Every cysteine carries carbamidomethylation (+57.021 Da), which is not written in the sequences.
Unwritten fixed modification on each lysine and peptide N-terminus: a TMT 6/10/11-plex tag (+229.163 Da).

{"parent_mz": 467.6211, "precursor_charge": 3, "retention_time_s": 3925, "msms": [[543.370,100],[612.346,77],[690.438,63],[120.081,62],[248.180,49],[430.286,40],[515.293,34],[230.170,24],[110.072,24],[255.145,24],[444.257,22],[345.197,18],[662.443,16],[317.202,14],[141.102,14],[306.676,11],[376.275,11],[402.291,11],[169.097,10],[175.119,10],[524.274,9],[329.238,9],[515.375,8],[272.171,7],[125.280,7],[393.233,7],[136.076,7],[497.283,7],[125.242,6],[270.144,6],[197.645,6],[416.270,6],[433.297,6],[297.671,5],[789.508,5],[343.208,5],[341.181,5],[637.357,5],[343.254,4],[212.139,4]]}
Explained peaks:
- 175.119: y1 +R
- 272.171: y2 +P
- 343.208: y3 +A
- 444.257: y4 +T
- 515.293: y5 +A
- 612.346: y6 +P
- 306.676: y6++
- 317.202: b1 +S
- 430.286: b2 +I
- 543.370: b3 +L
- 690.438: b4 +F
- 789.508: b5 +V
- 255.145: y2-NH3
- 497.283: y5-H2O
- 297.671: y6-H2O++
- 402.291: a2
- 515.375: a3
- 662.443: a4
- 141.102: internal PA-CO
- 169.097: internal PA
- 270.144: internal PAT
- 341.181: internal PATA
- 120.081: immonium F
- 230.170: cleaved tag
Proposed peptides:
1. SILFVPATAPR (0.99)
Mods: only the fixed ones
Formula: C63[13C]4H110N15[15N]O16
Share of listed intensity explained: 77%
Cleavages seen: 10 of 10
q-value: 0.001
Neutral mass: 1399.841 Da

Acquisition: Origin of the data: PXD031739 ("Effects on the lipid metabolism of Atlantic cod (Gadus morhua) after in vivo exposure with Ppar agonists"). Taxon: Gadus morhua. Conditions of this sample: material: liver. Peptides were produced with trypsin as the protease. Peptides were fragmented with HCD and the spectra were recorded on Q Exactive.